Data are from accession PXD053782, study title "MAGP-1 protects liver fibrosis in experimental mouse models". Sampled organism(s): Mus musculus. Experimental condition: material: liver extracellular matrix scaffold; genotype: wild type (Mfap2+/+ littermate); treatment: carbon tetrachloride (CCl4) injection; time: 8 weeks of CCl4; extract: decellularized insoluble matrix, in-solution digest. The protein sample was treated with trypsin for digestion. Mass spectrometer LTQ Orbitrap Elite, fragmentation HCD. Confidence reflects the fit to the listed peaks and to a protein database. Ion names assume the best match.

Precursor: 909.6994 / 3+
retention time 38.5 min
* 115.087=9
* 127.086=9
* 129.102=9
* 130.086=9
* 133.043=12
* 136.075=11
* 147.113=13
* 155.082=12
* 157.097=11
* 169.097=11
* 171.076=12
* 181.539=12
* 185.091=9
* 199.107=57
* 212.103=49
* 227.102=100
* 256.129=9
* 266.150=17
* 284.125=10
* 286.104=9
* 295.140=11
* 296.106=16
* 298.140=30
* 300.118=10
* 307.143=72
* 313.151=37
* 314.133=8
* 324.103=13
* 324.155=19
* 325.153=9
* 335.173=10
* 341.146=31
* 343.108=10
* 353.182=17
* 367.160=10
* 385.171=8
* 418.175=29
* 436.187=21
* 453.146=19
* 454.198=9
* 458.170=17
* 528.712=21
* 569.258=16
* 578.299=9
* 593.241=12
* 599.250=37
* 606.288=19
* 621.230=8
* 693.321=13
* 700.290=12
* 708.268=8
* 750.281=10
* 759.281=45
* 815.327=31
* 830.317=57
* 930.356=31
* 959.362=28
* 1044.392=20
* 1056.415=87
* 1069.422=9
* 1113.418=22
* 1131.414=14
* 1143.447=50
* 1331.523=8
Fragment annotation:
y1 +K: 147.113
y2 +C(cam): 307.143
y3 +E: 436.187
y4 +Y: 599.250
y5 +C(cam): 759.281
y6 +A: 830.317
y7 +E: 959.362
y8 +P: 1056.415
y8^2: 528.712
y9 +S: 1143.447
b3 +GGP: 212.103
b4 +E: 341.146
b7 +PPA: 606.288
b8 +S: 693.321
y1-H2O: 129.102
y1-NH3: 130.086
y3-H2O: 418.175
a4: 313.151
internal GP-CO: 127.086
internal GP: 155.082
internal SP-CO: 157.097
internal PA: 169.097
internal SP: 185.091
internal PE-CO: 199.107
internal PE: 227.102
internal PAS: 256.129
internal PPA: 266.150
internal GPE: 284.125
internal C(cam)Y-CO: 296.106
internal PEA: 298.140
internal SPE: 314.133
internal C(cam)Y: 324.103
internal PEP: 324.155
internal PPAS: 353.182
internal SPEA: 385.171
internal C(cam)YE: 453.146
internal PEAC(cam): 458.170
internal PPASSE: 569.258
internal PEAC(cam)Y: 621.230
internal PEAC(cam)YE: 750.281
C(cam) immonium: 133.043
Y immonium: 136.075
Likeliest peptide: GGPEPPASSEMDDNSLSPEAC(cam)YEC(cam)K
Estimated probability: 99%
Formula: C110H167N29O46S3; Precursor mass error: -0.7 ppm; Explained intensity: 79%; Bond coverage: 13 of 24; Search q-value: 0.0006; Protein's organism: Mus musculus; Order not fixed by the main ion series: G1-P3, P5-A7, S9-L16